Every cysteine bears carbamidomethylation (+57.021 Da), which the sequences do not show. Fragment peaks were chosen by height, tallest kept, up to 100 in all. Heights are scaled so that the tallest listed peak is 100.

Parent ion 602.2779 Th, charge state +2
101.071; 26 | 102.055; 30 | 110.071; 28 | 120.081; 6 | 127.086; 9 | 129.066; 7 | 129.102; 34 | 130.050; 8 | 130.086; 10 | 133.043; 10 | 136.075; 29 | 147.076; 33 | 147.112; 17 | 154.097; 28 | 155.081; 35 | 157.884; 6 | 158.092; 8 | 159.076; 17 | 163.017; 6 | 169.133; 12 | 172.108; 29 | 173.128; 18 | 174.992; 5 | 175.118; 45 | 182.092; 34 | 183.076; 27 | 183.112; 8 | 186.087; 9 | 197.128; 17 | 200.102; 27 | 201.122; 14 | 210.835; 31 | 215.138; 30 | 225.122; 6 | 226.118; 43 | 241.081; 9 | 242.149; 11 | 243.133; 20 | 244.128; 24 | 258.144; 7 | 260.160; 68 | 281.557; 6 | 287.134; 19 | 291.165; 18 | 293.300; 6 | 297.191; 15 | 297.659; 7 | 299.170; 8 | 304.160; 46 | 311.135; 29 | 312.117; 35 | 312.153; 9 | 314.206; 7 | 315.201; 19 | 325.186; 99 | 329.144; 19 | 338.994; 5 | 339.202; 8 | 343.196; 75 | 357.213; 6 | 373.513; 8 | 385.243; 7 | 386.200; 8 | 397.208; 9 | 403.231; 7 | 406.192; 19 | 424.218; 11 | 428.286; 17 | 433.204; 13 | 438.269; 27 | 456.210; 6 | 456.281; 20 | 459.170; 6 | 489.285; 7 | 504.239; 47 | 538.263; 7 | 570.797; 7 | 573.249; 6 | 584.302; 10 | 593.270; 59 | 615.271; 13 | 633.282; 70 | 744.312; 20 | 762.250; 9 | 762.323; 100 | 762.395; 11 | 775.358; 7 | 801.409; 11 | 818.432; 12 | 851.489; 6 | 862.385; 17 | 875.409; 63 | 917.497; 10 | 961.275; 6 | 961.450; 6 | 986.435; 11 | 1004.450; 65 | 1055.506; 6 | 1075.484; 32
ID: QAELEEAEER, probability 0.99
Mods: none | Elemental formula: C48H78N14O22 | Theoretical neutral mass: 1202.5415 Da | Precursor mass error: -0.2 ppm | Backbone bonds with an ion: 9 of 9 | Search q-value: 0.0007 | Protein match: Myosin heavy chain, striated muscle-like isoform X1 (LOC116299520, A0A6P8IE54) | Protein positions: 1890-1899 | Measured neutral mass: 1202.541 Da | Specificity: one end was not made by the enzyme
Matched peaks: a1 = 101.07 | immonium E = 102.06 | y1-NH3 = 158.09 | a2 = 172.11 | y1 = 175.12 | b2-H2O = 182.09 | b2-NH3 = 183.08 | b2 = 200.10 | int EL-CO = 215.14 | int EL-H2O = 225.12 | int EL = 243.13 | y2-NH3 = 287.13 | y2 = 304.16 | b3-H2O = 311.14 | b3-NH3 = 312.12 | b3 = 329.14 | b4-H2O = 424.22 | y3 = 433.20 | int EEAE = 459.17 | y4 = 504.24 | prec-H2O++ = 593.27 | y5-H2O = 615.27 | y5 = 633.28 | y6-H2O = 744.31 | y6 = 762.32 | y7 = 875.41 | y8-H2O = 986.44 | y8 = 1004.45 | y9 = 1075.48

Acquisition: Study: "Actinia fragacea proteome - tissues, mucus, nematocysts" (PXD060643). The origin of the sample is Actinia fragacea. Conditions of this sample: extract: SDT buffer protein extract, trypsin digest. Digestion protease: trypsin. The instrument was Q Exactive HF.